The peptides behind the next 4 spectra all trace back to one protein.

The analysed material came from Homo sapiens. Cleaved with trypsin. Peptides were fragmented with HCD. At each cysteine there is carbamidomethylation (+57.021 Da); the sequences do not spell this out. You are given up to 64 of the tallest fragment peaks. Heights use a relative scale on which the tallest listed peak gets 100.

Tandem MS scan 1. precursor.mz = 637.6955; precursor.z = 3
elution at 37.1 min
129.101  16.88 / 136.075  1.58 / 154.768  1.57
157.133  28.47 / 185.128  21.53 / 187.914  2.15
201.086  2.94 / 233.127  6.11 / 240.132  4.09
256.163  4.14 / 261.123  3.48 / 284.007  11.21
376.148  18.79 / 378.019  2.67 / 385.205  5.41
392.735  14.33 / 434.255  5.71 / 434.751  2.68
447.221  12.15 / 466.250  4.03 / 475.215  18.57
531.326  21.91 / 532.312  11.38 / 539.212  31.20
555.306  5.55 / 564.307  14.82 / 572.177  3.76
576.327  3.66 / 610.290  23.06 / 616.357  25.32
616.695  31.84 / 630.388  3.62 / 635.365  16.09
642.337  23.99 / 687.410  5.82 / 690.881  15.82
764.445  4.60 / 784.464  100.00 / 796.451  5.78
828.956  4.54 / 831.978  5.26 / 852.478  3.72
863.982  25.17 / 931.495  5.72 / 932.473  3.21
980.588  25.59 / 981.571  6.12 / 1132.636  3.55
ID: ALAEKEPLKM[+15.9949]PGVSLVGR
Certainty: 99%
Lower-ranked matches: none found
Fragment ions: 157.13 a2, 185.13 b2, 201.09 internal AE, 256.16 b3, 385.21 b4, 392.74 y8++, 434.26 y9-CH4SO++, 466.25 y9++, 531.33 y5, 555.31 b10-H2O++, 564.31 b10++, 616.36 parent-CH4SO+++, 616.70 parent-CH4SO+++ iso1, 630.39 y6, 635.37 y12++, 642.34 b6, 687.41 y7, 690.88 b13++, 784.46 y8, 831.98 y16-CH4SO++, 852.48 b8, 863.98 y16++, 931.50 y9, 980.59 b9

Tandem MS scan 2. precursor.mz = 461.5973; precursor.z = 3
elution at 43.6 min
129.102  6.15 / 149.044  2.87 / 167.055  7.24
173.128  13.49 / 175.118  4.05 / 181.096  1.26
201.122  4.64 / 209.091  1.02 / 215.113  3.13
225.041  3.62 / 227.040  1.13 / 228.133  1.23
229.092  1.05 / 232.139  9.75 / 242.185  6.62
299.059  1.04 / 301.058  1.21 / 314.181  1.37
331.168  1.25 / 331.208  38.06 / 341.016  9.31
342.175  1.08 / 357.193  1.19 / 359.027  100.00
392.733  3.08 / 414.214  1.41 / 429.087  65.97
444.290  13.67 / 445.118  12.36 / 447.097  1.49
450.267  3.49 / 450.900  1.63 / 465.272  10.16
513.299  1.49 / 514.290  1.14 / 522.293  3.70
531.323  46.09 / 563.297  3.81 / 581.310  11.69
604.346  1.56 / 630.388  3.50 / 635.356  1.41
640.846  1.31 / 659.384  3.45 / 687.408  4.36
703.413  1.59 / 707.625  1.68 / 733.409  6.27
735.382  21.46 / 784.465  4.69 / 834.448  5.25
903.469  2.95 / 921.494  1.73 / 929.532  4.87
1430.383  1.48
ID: EPLKMPGVSLVGR
Certainty: 99%
Lower-ranked matches: none found
Fragment ions: 175.12 y1, 209.09 b2-H2O, 215.11 y2-NH3, 232.14 y2, 314.18 y3-NH3, 331.21 y3, 357.19 internal KMP, 392.73 y8++, 414.21 internal KMPG, 444.29 y4, 450.27 b4-H2O, 513.30 y10-H2O++, 514.29 y5-NH3, 522.29 y10++, 531.32 y5, 581.31 b5-H2O, 630.39 y6, 687.41 y7, 735.38 b7-H2O, 784.47 y8, 834.45 b8-H2O, 921.49 b9-H2O

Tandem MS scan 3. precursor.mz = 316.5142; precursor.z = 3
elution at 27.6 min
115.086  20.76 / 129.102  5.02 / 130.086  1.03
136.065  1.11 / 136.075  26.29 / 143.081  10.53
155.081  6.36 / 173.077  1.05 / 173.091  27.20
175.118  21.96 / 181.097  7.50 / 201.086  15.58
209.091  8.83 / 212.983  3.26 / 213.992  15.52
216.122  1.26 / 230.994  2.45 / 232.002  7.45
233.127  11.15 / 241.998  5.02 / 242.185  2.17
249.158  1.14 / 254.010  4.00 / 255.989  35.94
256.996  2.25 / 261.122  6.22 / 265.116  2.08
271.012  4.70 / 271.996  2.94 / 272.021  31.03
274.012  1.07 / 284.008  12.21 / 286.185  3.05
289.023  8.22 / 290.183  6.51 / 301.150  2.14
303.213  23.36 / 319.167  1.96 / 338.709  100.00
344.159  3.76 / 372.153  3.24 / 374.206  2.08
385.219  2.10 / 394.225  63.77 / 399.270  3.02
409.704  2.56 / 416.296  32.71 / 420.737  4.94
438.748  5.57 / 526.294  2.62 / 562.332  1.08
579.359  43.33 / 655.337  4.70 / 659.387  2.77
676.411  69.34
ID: AAEPYLKR
Certainty: 99%
Lower-ranked matches: none found
Fragment ions: 115.09 a2, 136.08 Imm-Y, 143.08 b2, 173.09 internal AE-CO, 175.12 y1, 201.09 internal AE, 233.13 internal PY-CO, 242.19 internal LK, 261.12 internal PY, 286.19 y2-NH3, 290.18 y4++, 303.21 y2, 338.71 y5++, 374.21 internal PYL, 394.23 y6-H2O++, 399.27 y3-NH3, 416.30 y3, 438.75 y7++, 562.33 y4-NH3, 579.36 y4, 659.39 y5-NH3, 676.41 y5

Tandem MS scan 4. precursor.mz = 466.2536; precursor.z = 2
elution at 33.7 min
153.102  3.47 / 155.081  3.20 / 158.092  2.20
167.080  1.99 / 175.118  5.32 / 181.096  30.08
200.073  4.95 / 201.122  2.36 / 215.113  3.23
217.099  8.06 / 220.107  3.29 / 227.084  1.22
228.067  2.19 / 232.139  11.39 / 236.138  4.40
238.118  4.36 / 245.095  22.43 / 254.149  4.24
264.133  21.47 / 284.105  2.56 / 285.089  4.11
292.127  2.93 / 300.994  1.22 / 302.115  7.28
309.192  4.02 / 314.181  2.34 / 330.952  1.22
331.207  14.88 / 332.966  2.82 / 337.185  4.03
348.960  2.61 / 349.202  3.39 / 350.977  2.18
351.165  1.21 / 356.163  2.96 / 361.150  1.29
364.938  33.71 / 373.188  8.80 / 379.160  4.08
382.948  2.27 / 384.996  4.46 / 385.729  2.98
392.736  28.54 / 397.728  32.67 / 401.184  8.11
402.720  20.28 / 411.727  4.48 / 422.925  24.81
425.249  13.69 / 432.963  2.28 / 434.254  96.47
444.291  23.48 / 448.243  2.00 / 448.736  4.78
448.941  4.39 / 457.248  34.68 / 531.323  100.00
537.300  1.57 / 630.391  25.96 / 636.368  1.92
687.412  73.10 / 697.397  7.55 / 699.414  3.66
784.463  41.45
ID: M[+15.9949]PGVSLVGR
Certainty: 99%
Lower-ranked matches: none found
Fragment ions: 155.08 internal PG, 158.09 y1-NH3, 175.12 y1, 181.10 b2-CH4SO, 201.12 internal SL, 215.11 y2-NH3, 217.10 a2, 227.08 b2-H2O, 232.14 y2, 238.12 b3-CH4SO, 245.10 b2, 254.15 internal PGV, 284.11 b3-H2O, 302.12 b3, 314.18 y3-NH3, 331.21 y3, 337.19 b4-CH4SO, 373.19 a4, 392.74 y8++, 401.18 b4, 434.25 parent-CH4SO++, 444.29 y4, 457.25 parent-H2O++, 531.32 y5, 537.30 b6-CH4SO, 630.39 y6, 636.37 b7-CH4SO, 687.41 y7, 784.46 y8

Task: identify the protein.
Protein FAM181A (FAM181A, Q8N9Y4).

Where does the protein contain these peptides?
AAEPYLKR (125-132), ALAEKEPLKMPGVSLVGR (252-269), EPLKMPGVSLVGR (257-269), MPGVSLVGR (261-269).

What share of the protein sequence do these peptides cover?
Together they cover 26 out of 354 residues (7%).